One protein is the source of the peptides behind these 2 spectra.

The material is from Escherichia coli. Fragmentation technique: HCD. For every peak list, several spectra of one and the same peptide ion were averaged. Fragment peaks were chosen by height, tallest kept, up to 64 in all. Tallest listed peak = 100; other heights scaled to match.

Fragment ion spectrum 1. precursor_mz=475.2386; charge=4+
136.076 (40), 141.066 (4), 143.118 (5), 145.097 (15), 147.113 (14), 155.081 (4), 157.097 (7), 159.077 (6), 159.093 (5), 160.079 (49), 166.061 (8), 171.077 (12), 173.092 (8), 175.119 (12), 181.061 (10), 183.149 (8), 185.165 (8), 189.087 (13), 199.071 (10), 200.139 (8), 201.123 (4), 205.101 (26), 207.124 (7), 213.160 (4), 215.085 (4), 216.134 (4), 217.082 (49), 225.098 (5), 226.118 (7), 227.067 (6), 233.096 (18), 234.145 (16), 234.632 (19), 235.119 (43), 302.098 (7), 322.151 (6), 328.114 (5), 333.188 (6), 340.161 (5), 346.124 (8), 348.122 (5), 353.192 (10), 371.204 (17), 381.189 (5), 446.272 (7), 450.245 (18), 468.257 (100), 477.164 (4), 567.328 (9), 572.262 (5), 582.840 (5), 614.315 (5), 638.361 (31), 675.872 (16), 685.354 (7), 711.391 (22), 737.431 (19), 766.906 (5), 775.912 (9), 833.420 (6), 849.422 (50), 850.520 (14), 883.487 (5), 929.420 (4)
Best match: MTDEAGEDAKLVAVPHSK
How sure: 0.99
Ion assignments: y1 (147.113), LV-CO internal (185.165), TD-CO internal (189.087), TD-H2O internal (199.071), AK internal (200.139), a2 (205.101), PH-CO internal (207.124), LV internal (213.160), b2-H2O (215.085), y2-H2O (216.134), TD internal (217.082), HS internal (225.098), y4-NH3++ (226.118), b2 (233.096), y2 (234.145), y4++ (234.632), PH internal (235.119), GED internal (302.098), PHS internal (322.151), TDE-H2O internal (328.114), TDE internal (346.124), b3 (348.122), y3-H2O (353.192), y3 (371.204), y4-H2O (450.245), y4 (468.257), b4 (477.164), y5 (567.328), y11++ (582.840), y6 (638.361), y13++ (675.872), y14++ (711.391), y7 (737.431), y15-H2O++ (766.906), y15++ (775.912), y16++ (833.420), y8 (850.520)

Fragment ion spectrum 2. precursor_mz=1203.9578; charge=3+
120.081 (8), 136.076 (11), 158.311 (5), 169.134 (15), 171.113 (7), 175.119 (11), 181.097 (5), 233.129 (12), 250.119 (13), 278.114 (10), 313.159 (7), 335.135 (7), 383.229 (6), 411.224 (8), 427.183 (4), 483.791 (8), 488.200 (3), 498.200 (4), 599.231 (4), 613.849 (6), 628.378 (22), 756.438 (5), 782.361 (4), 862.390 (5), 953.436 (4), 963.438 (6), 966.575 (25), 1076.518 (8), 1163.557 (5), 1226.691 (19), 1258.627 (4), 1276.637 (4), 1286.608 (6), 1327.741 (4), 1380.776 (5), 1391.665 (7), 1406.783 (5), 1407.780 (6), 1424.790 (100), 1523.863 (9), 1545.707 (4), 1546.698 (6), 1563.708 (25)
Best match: NYGYINHTLSLDGDPVDVLVPTPYPLQPGSVIR
How sure: 0.99
Ion assignments: immonium Y (136.076), y1 (175.119), a2 (250.119), b2 (278.114), b3 (335.135), PVDV internal (411.224), DPVD internal (427.183), y9++ (483.791), b4 (498.200), y11++ (613.849), y6 (628.378), y7 (756.438), b14++ (782.361), b7 (862.390), b8 (963.438), y9 (966.575), b9 (1076.518), b10 (1163.557), y11 (1226.691), b11-H2O (1258.627), b11 (1276.637), y12 (1327.741), b12 (1391.665), y13-H2O (1406.783), y13-H2O isotope (1407.780), y13 (1424.790), y14 (1523.863), b14-H2O (1545.707), b14-H2O isotope (1546.698), b14 (1563.708)

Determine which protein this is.
Inorganic pyrophosphatase (ppa, P0A7A9).

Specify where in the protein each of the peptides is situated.
NYGYINHTLSLDGDPVDVLVPTPYPLQPGSVIR (55-87), MTDEAGEDAKLVAVPHSK (96-113).

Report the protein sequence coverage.
Together they cover 51 out of 176 residues (29%).